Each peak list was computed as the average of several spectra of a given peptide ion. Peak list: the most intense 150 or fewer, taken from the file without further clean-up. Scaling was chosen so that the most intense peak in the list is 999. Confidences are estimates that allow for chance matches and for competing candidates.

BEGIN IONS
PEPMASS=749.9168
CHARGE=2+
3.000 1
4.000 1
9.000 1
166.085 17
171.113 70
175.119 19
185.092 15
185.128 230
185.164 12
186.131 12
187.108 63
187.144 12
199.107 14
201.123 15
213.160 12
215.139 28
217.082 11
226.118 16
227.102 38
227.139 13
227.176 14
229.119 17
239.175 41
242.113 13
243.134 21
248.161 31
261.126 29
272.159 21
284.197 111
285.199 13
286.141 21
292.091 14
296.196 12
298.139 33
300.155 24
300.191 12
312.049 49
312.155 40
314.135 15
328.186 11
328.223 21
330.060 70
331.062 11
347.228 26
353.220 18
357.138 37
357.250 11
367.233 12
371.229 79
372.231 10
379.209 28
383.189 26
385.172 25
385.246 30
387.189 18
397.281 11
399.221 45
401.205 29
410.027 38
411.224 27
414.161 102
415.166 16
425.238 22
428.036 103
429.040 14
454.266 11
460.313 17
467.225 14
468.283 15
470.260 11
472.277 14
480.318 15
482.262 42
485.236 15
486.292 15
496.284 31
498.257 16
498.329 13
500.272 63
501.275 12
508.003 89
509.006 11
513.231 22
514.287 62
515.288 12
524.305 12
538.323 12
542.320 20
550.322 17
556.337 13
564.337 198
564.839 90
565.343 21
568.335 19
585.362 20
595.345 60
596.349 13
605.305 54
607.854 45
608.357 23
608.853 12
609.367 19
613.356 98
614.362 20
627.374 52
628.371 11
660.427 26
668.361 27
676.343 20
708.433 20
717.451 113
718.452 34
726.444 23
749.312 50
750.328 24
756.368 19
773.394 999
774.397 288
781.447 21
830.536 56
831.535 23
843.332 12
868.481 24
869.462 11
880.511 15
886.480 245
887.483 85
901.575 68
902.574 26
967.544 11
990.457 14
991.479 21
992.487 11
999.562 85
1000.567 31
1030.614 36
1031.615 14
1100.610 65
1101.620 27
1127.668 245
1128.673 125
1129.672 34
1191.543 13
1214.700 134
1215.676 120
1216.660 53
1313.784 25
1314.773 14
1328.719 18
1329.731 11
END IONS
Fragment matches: 171.113 [b2+], 175.119 [y1+], 185.128 [int AL], 186.131 [int AL iso1], 187.144 [int TL-CO], 199.107 [int PE-CO], 201.123 [int LD-CO], 215.139 [int TL], 217.082 [int DT], 227.102 [int PE], 227.176 [int LL], 229.119 [int LD], 284.197 [b3+], 285.199 [b3+ iso1], 298.139 [int APE], 300.155 [int ALD], 328.223 [int TLL], 371.229 [a4+], 372.231 [a4+ iso1], 379.209 [y3+], 399.221 [b4+], 401.205 [int ALDT], 472.277 [a5+], 482.262 [b5-H2O+], 500.272 [b5+], 501.275 [b5+ iso1], 585.362 [a6+], 595.345 [b6-H2O+], 596.349 [b6-H2O+ iso1], 605.305 [y5+], 613.356 [b6+], 614.362 [b6+ iso1], 676.343 [y6+], 708.433 [b7-H2O+], 726.444 [b7+], 756.368 [y7-NH3+], 773.394 [y7+], 774.397 [y7+ iso1], 886.480 [y8+], 887.483 [y8+ iso1], 999.562 [y9+], 1000.567 [y9+ iso1], 1100.610 [y10+], 1101.620 [y10+ iso1], 1328.719 [y12+], 1329.731 [y12+ iso1]
Sequence: VALDTLLPAPEFGR
Est. probability: 0.99
Calculated monoisotopic mass: 1497.8191 Da; Bonds covered: 10 of 13

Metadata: The sample derives from Escherichia coli. The fragmentation method was HCD.